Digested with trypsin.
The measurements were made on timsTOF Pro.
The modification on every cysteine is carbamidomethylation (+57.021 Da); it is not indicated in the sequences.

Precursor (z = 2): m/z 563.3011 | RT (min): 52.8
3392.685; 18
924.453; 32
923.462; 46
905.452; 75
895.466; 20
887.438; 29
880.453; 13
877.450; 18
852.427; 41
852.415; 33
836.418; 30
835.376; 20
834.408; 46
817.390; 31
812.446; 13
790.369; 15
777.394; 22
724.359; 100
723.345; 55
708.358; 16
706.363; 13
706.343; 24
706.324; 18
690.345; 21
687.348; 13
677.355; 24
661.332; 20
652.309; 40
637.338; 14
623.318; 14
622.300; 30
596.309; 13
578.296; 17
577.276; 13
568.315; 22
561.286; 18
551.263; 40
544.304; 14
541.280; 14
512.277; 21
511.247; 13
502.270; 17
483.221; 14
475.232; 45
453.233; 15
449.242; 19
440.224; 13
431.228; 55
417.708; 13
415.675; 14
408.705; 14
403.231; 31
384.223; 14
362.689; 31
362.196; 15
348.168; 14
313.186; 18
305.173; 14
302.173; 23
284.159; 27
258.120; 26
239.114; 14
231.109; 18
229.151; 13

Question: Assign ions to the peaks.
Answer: y6 = 677.355; b3 = 302.173; b4 = 449.242; b5 = 596.309; b6 = 724.359; b7 = 852.427; b8 = 923.462; y4-H2O = 384.223; b3-H2O = 284.159; b4-H2O = 431.228; b5-H2O = 578.296; b6-H2O = 706.363; b7-H2O = 834.408; b8-H2O = 905.452; a5 = 568.315; a8 = 895.466; int(QAL) = 313.186; int(FQQA) = 475.232; int(FFQQ) = 551.263

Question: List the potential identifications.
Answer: SLTFFQQALA
Confidence: near certain, 99%

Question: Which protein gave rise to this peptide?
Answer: Carboxymethylenebutenolidase (CCNA_03874, A0A0H3CEA0), residues 222 to 231.

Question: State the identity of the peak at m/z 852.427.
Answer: What appears at m/z 852.427 is b7, namely the first 7 residues (SLTFFQQ), charge 1+.